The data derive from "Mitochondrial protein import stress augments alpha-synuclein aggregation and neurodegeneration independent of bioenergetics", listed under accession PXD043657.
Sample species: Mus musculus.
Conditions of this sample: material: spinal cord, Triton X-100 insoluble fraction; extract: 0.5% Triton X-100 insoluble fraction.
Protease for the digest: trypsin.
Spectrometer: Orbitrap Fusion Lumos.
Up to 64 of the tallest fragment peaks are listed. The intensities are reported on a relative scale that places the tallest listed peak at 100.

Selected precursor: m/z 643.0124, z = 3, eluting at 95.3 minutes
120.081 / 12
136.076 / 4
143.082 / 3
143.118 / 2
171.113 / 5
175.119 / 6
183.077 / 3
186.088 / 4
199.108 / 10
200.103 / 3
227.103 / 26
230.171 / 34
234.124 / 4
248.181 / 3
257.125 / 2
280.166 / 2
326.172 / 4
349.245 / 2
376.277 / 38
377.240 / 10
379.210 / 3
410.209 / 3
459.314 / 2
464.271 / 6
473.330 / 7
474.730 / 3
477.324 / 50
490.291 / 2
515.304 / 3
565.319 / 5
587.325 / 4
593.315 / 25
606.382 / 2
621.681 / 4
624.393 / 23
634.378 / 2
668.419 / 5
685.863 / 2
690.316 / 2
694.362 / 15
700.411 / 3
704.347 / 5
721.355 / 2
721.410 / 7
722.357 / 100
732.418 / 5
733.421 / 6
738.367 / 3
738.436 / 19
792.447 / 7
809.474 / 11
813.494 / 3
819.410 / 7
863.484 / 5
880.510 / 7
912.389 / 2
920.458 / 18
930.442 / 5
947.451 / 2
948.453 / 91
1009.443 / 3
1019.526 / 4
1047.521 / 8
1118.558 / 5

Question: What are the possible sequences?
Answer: (tmt)-FSEEPEVAANFTK(tmt)
P(correct): 0.99

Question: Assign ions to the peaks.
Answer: y1 376.277 | y2 477.324 | y3 624.393 | y4 738.436 | y5 809.474 | y6 880.510 | y7++ 490.291 | b1 377.240 | b2 464.271 | b3 593.315 | b4 722.357 | b5 819.410 | b6 948.453 | b7 1047.521 | b8 1118.558 | y2-H2O 459.314 | y3-H2O 606.382 | y4-NH3 721.410 | y5-NH3 792.447 | y6-NH3 863.484 | b4-H2O 704.347 | b6-H2O 930.442 | a1 349.245 | a3 565.319 | a4 694.362 | a6 920.458 | a7 1019.526 | int AA 143.082 | int VA-CO 143.118 | int VA 171.113 | int AN 186.088 | int EP-CO 199.108 | int EP 227.103 | int AAN 257.125 | int PEV 326.172 | immonium F 120.081 | tag ion 230.171

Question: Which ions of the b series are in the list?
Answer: b1, b2, b3, b4, b5, b6, b7 and b8.

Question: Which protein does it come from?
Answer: Nucleolar protein 56 (Nop56, Q9D6Z1), residues 553 to 565.